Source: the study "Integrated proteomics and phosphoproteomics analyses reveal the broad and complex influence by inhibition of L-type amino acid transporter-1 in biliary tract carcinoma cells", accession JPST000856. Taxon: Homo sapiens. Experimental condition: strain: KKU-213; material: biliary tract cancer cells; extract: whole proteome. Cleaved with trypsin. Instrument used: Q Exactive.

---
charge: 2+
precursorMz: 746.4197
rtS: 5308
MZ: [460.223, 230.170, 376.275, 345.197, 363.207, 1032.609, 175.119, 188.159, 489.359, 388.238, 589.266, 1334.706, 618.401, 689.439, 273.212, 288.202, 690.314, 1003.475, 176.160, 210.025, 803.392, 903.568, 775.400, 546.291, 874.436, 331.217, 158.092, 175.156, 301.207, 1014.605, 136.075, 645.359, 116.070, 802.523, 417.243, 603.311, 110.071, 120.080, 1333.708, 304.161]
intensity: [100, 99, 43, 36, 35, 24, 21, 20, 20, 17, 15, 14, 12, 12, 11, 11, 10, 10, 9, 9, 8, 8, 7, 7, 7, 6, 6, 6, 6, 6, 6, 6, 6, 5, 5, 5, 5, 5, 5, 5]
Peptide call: [+229.1629]-DN[+0.9840]ETLAELK[+229.1629] 0.99
Molecular formula: C59[13C]8H112N12[15N]2O23
Theoretical neutral mass: 1490.8234 Da
Error: +1.0 ppm
Intensity explained: 65%
Cleavages seen: 8 of 8
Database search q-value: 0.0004
Protein's organism: Homo sapiens
Neutral mass: 1490.825 Da
Residues whose order the peaks leave open: none
Fragment ions:
ion	m/z
whole tag	230.170
b1	345.197
y1	376.275
b2	460.223
y2	489.359
b3	589.266
y3	618.401
y4	689.439
b4	690.314
a5	775.400
y5	802.523
b5	803.392
b6	874.436
y6	903.568
b7	1003.475
y7-H2O	1014.605
y7	1032.609